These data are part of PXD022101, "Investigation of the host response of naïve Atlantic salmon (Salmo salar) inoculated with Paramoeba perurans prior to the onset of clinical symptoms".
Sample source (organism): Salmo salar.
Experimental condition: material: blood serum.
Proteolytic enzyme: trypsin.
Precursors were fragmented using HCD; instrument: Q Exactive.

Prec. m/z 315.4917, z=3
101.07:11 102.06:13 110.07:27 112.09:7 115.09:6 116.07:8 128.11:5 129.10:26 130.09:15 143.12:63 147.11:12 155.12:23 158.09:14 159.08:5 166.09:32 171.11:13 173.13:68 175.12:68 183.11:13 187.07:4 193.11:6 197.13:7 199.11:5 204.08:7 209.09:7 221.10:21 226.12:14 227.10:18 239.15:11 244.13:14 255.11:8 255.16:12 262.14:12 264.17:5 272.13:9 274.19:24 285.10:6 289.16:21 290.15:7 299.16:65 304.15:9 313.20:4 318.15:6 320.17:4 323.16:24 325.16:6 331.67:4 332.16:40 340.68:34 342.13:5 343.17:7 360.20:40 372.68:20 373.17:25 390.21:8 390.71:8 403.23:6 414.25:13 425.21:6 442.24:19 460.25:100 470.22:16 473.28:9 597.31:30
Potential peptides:
1. TVM[Oxidation]HGLDR | 99%
Modified residues: oxidation on M3 | Measured neutral mass: 943.453 Da
Assignments:
110.07 imm. H
112.09 imm. R-17
158.09 y1-17
173.13 a2
175.12 y1
183.11 b2-18
272.13 y2-18
290.15 y2
299.16 y5^2+
340.68 y6-64^2+
372.68 y6^2+
403.23 y3
442.24 y4-18
460.25 y4
597.31 y5